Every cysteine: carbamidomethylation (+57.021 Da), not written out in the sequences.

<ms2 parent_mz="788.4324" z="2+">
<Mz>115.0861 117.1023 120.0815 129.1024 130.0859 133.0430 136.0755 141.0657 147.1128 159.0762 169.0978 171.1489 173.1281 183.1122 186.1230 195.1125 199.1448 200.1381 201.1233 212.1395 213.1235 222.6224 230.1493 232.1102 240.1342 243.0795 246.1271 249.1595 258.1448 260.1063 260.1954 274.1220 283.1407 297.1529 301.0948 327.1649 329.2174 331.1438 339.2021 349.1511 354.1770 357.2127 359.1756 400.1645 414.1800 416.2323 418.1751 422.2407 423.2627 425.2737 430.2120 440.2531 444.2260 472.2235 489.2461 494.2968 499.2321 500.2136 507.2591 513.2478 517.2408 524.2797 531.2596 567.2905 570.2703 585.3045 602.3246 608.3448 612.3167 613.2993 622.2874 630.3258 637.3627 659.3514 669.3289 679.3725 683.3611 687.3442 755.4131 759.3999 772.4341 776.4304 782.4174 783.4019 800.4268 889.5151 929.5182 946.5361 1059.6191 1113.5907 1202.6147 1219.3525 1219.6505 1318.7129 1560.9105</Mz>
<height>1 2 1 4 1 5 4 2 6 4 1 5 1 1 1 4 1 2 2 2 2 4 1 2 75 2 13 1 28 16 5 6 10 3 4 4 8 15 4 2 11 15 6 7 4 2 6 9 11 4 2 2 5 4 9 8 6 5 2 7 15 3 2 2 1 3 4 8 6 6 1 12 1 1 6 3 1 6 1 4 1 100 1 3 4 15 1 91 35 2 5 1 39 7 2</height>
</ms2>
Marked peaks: y1 +K at 147.1128, y2 +L at 260.1954, y3 +Y at 423.2627, y4 +A at 494.2968, y5 +N at 608.3448, y6 +A at 679.3725, y7 +P at 776.4304, y8 +L at 889.5151, y9 +G at 946.5361, y10 +I at 1059.6191, y11 +C at 1219.6505, y12 +V at 1318.7129, b2 +GT at 159.0762, b3 +V at 258.1448, b4 +V at 357.2127, b5 +C at 517.2408, b6 +I at 630.3258, b7 +G at 687.3442, b8 +L at 800.4268, y1-H2O at 129.1024, y1-NH3 at 130.0859, y7-NH3 at 759.3999, y9-NH3 at 929.5182, y11-NH3 at 1202.6147, b2-H2O at 141.0657, b3-H2O at 240.1342, b4-H2O at 339.2021, b5-H2O at 499.2321, b6-H2O at 612.3167, b7-H2O at 669.3289, b8-H2O at 782.4174, a3 at 230.1493, a4 at 329.2174, a5 at 489.2461, a7 at 659.3514, a8 at 772.4341, int. PA at 169.0978, int. VV-CO at 171.1489, int. TV-CO at 173.1281, int. TV-H2O at 183.1122, int. VV at 199.1448, int. TV at 201.1233, int. VC-CO at 232.1102, int. CI-CO at 246.1271, int. VC at 260.1063, int. CI at 274.1220, int. PAN at 283.1407, int. CIG at 331.1438, int. NAY at 349.1511, int. PANA at 354.1770, int. VVC at 359.1756, int. VCIG at 430.2120, int. CIGL at 444.2260, imm. C(cam) at 133.0430, imm. Y at 136.0755
Peptide: GTVVCIGLPANAYLK (very high)
Chemical formula: C71H118N18O20S; Error: +0.8 ppm; Intensity explained: 85%; Cleavages seen: 13 of 14; Protein's organism: Verticillium dahliae; Precursor neutral mass: 1574.850 Da; Residues the ladder does not order: G1-T2

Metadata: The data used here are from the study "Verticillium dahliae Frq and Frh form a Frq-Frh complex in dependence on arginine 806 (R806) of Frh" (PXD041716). Sample organism: Verticillium dahliae JR2. Sample details: strain: JR2; material: mycelium; medium: simulated xylem medium; time: 2 days; extract: GFP pull-down eluate. Protease for the digest: trypsin. The instrument in this experiment was Q Exactive HF. The peak lists were processed by MaxQuant, which moves fragments of known charge to their 1+ m/z.